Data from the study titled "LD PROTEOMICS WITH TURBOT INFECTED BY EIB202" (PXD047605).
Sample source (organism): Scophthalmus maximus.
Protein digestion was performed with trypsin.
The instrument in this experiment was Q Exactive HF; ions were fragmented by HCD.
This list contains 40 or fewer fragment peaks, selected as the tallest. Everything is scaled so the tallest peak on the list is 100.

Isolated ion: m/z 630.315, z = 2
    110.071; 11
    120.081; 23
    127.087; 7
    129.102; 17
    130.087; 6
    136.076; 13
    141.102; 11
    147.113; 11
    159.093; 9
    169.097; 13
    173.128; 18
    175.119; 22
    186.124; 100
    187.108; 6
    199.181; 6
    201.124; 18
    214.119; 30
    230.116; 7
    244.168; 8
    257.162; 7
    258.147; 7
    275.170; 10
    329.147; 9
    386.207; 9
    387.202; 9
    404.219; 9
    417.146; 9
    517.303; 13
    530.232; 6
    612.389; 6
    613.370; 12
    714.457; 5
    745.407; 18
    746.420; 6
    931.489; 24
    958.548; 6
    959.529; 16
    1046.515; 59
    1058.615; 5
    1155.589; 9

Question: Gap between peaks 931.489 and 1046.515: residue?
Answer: It works out to 115.026, which fits aspartate (D) (residue mass 115.027).

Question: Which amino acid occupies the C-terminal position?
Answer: K, that is, lysine.

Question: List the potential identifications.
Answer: NVDWDLLEQK [99%]

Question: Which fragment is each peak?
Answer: 129.102 y_1-H2O+; 130.087 y_1-NH3+; 147.113 y_1+; 159.093 immonium W; 186.124 a_2+; 214.119 b_2+; 257.162 y_2-H2O+; 258.147 y_2-NH3+; 275.170 y_2+; 329.147 b_3+; 386.207 y_3-H2O+; 404.219 y_3+; 517.303 y_4+; 745.407 y_6+; 931.489 y_7+; 1046.515 y_8+